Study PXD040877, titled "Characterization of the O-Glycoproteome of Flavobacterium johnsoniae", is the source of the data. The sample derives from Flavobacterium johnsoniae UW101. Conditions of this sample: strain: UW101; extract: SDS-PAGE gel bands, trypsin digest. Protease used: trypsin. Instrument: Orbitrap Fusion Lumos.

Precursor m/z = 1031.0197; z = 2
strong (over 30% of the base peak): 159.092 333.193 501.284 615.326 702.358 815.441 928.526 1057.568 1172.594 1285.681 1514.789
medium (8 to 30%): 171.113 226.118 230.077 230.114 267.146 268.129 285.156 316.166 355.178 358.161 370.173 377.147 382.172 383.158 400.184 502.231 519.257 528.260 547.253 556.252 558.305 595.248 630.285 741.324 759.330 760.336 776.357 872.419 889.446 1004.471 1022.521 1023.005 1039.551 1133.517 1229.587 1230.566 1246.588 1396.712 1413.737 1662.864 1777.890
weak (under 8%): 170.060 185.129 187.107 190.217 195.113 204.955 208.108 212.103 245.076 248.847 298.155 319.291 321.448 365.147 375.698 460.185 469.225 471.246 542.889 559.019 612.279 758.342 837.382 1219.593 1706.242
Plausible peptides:
1. [Acetyl]-KNDFTQIDELISGGPAWK: probable
Modifications: acetylation on the N-terminus
Monoisotopic mass: 2060.0215 Da
Precursor error: +1.6 ppm
Cleavages seen: 15 of 17
Species: Flavobacterium johnsoniae
Measured neutral mass: 2060.025 Da
Order not fixed by the main ion series: P15-A16, W17-K18
Peaks accounted for:
y7: 702.358
y11: 1172.594
y12: 1285.681
y6: 615.326
y8: 815.441
y2: 333.193
y4: 501.284
Imm-W: 159.092
y10: 1057.568
y14: 1514.789
y9: 928.526
b3: 400.184
y5: 558.305
b1: 171.113
y13-NH3: 1396.712
b9: 1133.517
y13: 1413.737
y10-H2O: 1039.551
b3-H2O: 382.172
b7: 889.446
b6: 776.357
b10: 1246.588
b5-H2O: 630.285
b4: 547.253
internal TQ: 230.114
b7-NH3: 872.419
internal PAW: 355.178
b3-NH3: 383.158
b2-NH3: 268.129
b8: 1004.471
b2: 285.156
a4: 519.257
internal NDF: 377.147
internal IDE: 358.161
y2-NH3: 316.166
internal ND: 230.077
internal GPA: 226.118
b2-H2O: 267.146
b6-NH3: 759.330
b6-H2O: 758.342
internal GGP: 212.103
internal IDEL: 471.246
internal DE: 245.076